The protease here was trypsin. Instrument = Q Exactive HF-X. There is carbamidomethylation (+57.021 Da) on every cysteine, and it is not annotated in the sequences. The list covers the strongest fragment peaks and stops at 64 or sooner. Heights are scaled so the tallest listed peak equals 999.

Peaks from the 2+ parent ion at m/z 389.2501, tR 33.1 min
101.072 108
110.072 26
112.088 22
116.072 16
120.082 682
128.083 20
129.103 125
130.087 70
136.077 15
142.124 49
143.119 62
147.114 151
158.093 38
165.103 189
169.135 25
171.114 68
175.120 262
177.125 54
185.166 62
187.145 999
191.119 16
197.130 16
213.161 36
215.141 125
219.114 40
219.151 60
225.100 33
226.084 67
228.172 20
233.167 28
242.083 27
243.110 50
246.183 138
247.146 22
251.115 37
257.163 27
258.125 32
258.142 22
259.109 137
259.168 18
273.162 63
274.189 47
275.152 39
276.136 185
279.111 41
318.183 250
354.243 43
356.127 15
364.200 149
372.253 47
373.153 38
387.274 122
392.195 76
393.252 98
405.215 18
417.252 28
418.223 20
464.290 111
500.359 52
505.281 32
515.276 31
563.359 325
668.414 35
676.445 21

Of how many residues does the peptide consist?
Its length is 7 residues.

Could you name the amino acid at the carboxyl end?
K, lysine.

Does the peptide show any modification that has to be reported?
No, none.

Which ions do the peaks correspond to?
y1	147.11
y2	246.18
y3	393.25
y4	464.29
y5	563.36
y6	676.45
b2	215.14
y1-H2O	129.10
y1-NH3	130.09
y2-H2O	228.17
b2-H2O	197.13
a2	187.15
internal-VA-CO	143.12
internal-VA	171.11
internal-IV-CO	185.17
internal-AF-CO	191.12
internal-IV	213.16
internal-AF	219.11
internal-FV-CO	219.15
internal-FV	247.15
internal-VAF	318.18
internal-VAFV	417.25
F immonium	120.08

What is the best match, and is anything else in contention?
TIVAFVK 99%